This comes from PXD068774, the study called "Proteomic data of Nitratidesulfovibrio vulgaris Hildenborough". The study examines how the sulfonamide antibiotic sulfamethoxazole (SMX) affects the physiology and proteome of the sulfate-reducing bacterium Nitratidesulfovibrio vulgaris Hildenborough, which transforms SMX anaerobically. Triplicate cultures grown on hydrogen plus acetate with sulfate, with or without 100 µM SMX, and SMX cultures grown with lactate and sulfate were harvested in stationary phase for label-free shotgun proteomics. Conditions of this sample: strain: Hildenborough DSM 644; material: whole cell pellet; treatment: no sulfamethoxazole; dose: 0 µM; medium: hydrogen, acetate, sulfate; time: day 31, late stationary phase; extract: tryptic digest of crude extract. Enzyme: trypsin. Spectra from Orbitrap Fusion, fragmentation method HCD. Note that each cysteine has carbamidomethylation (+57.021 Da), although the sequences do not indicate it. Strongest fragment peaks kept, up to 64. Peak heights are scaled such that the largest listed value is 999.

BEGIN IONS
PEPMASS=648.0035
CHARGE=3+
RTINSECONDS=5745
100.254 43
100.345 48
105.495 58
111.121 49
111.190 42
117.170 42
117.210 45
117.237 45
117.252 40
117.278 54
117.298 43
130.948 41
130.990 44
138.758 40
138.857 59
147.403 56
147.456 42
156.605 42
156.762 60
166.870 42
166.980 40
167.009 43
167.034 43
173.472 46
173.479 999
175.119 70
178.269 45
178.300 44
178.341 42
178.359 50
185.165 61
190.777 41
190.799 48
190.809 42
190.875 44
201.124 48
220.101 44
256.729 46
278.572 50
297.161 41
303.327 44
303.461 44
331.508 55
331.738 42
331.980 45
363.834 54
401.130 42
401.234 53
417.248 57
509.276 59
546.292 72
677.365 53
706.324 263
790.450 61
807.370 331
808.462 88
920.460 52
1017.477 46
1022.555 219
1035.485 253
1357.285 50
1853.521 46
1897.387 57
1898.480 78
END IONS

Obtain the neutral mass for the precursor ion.
It is 1940.989 Da, since (m/z − 1.00728) × 3 gives that value.

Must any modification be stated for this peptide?
No, none.

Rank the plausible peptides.
* VPTPNVSLVDLTCELER 99%

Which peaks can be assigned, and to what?
175.119 y1, 417.248 y3, 509.276 b5, 546.292 y4, 677.365 b7-H2O, 706.324 y5, 790.450 b8-H2O, 807.370 y6, 808.462 b8, 920.460 y7, 1017.477 y8-H2O, 1022.555 b10, 1035.485 y8

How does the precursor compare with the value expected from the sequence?
Computed m/z 648.0032, giving +0.5 ppm error.

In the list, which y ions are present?
y1, y3, y4, y5, y6, y7 and y8.